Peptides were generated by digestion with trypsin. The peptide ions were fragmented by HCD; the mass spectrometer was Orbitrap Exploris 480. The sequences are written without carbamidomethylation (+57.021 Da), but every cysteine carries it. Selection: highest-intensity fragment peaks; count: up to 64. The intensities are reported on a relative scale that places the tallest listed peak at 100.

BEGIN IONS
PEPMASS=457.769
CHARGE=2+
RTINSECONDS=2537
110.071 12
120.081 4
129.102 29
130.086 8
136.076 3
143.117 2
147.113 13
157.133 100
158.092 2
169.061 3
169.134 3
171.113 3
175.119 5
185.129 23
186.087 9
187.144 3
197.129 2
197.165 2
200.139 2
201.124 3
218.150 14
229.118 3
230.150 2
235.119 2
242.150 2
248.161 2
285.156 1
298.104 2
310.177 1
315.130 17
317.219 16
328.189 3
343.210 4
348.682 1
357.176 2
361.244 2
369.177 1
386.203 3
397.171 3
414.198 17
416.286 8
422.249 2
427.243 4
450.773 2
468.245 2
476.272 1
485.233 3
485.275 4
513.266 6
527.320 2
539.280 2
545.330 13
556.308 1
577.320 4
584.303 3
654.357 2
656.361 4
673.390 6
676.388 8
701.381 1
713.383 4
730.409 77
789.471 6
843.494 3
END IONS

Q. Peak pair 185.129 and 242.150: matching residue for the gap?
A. Difference 57.021, in line with glycine (G) (residue mass 57.021).

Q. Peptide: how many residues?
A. Residue count: 9.

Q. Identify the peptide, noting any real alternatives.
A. ALGQEVVAK (99%)

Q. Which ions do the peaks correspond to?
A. 129.102 -> y1-H2O+, 130.086 -> y1-NH3+, 143.117 -> int LG-CO, 147.113 -> y1+, 157.133 -> a2+, 158.092 -> int GQ-CO, 171.113 -> int LG, 185.129 -> b2+, 186.087 -> int GQ, 200.139 -> y2-H2O+, 201.124 -> y2-NH3+, 218.150 -> y2+, 229.118 -> int EV, 242.150 -> b3+, 315.130 -> int GQE, 317.219 -> y3+, 328.189 -> y6-H2O++, 357.176 -> int QEV, 414.198 -> int GQEV, 416.286 -> y4+, 422.249 -> y8++, 527.320 -> y5-H2O+, 545.330 -> y5+, 656.361 -> y6-NH3+, 673.390 -> y6+, 713.383 -> y7-NH3+, 730.409 -> y7+, 843.494 -> y8+

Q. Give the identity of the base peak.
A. m/z 157.133 is assigned as a2+, that is, the first 2 residues (AL), charge 1+, minus CO.